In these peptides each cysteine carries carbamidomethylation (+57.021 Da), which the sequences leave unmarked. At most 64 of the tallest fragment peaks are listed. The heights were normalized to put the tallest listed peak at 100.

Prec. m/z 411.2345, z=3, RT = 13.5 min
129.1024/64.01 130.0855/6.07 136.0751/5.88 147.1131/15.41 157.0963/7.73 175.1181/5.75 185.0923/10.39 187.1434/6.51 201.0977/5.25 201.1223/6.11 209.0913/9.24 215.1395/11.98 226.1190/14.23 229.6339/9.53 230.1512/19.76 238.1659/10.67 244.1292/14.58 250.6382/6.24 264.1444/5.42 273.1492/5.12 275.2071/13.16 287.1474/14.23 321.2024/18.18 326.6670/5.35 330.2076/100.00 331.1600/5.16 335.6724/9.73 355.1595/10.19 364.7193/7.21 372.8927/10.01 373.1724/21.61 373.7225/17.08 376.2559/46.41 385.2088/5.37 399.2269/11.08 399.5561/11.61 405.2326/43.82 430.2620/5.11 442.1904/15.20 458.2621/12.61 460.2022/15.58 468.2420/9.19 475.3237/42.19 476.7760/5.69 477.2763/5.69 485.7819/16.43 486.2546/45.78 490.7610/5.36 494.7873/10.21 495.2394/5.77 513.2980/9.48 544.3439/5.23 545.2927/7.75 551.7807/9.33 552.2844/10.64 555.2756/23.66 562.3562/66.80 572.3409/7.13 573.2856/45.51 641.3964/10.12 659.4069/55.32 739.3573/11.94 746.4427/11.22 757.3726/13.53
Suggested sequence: DKEISPSVTKK
Assignment confidence: confident
Close rivals: none in contention
Modified residues: none
Calculated mass: 1230.6820 Da
Neutral mass: 1230.682 Da
Fragment assignments: y(1) = 147.1131 | y(2) = 275.2071 | y(3) = 376.2559 | y(4) = 475.3237 | y(4)^2 = 238.1659 | y(5) = 562.3562 | y(6) = 659.4069 | y(6)^2 = 330.2076 | y(7) = 746.4427 | y(7)^2 = 373.7225 | y(8)^2 = 430.2620 | y(9)^2 = 494.7873 | y(10)^3 = 372.8927 | b(2) = 244.1292 | b(3) = 373.1724 | b(4) = 486.2546 | b(5) = 573.2856 | b(5)^2 = 287.1474 | b(6)^2 = 335.6724 | b(7) = 757.3726 | y(1)-H2O = 129.1024 | y(1)-NH3 = 130.0855 | y(5)-H2O = 544.3439 | y(6)-H2O = 641.3964 | y(6)-H2O^2 = 321.2024 | y(7)-H2O^2 = 364.7193 | y(9)-H2O^2 = 485.7819 | b(2)-H2O = 226.1190 | b(3)-H2O = 355.1595 | b(4)-H2O = 468.2420 | b(5)-H2O = 555.2756 | b(6)-H2O^2 = 326.6670 | b(7)-H2O = 739.3573 | a(4) = 458.2621 | a(5) = 545.2927 | precursor-H2O^3 = 405.2326 | internal SP-CO = 157.0963 | internal SP = 185.0923 | internal IS = 201.1223 | internal TK = 230.1512 | internal ISPS = 385.2088

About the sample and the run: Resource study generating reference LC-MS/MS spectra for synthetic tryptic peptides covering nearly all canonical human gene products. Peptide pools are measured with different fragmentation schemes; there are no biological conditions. Recorded for this sample: run type: standard. Fragmentation used: HCD. Material: synthetic peptides.